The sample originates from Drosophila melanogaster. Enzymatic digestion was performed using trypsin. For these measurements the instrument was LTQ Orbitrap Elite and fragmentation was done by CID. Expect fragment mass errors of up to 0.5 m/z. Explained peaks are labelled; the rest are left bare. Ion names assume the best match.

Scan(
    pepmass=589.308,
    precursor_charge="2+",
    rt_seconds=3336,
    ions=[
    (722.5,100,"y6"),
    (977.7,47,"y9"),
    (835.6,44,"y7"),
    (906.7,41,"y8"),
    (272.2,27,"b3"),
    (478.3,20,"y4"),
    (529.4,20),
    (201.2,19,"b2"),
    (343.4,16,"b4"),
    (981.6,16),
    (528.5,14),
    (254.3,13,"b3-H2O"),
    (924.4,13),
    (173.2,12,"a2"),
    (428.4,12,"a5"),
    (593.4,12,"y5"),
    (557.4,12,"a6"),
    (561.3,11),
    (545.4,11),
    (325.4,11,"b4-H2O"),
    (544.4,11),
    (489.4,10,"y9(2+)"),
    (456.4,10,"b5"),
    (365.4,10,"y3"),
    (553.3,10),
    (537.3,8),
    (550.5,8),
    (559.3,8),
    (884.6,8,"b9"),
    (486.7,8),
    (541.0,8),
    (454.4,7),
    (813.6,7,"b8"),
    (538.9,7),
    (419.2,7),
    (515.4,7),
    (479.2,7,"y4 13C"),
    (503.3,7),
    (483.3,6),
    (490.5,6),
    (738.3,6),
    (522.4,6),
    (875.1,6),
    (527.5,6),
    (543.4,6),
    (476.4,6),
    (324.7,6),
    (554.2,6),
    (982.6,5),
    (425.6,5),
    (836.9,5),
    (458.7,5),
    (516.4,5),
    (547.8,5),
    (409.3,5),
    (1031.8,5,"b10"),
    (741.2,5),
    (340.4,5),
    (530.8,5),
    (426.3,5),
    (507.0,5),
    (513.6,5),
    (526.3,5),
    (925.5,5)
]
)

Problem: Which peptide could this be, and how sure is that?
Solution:
* SLAALEDIAM[+15.9949]K - 99%